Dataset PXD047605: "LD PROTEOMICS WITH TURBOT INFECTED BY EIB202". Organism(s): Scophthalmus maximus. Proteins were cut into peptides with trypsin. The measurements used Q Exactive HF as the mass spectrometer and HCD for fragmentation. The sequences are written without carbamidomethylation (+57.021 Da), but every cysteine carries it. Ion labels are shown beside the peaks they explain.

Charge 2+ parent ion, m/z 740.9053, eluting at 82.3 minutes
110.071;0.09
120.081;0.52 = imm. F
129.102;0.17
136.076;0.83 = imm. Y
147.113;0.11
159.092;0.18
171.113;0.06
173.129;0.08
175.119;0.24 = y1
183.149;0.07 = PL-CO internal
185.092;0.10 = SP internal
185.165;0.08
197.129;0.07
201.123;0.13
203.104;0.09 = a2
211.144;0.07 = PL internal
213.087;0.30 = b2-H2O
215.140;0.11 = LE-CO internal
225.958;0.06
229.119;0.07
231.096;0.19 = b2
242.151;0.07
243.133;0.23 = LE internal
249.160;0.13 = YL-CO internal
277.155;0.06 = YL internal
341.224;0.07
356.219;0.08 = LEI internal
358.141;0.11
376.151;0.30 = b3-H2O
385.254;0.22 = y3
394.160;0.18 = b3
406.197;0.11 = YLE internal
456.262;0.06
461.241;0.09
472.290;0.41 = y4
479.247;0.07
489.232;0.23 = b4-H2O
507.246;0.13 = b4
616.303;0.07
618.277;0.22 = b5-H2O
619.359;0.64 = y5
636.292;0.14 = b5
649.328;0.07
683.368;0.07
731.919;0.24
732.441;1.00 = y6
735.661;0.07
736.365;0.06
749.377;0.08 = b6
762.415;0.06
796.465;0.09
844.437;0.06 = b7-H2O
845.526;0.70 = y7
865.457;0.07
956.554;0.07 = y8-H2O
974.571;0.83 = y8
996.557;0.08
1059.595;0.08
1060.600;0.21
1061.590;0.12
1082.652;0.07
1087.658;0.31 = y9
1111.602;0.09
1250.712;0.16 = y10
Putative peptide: ETYLEILFSPLR
Estimated confidence: confident, 99%
Alternatives: none
Molecular formula: C70H109N15O20 | Calculated monoisotopic mass: 1479.7973 Da | Precursor error: -0.9 ppm | Share of listed intensity explained: 74% | Backbone bonds with an ion: 9 of 11 | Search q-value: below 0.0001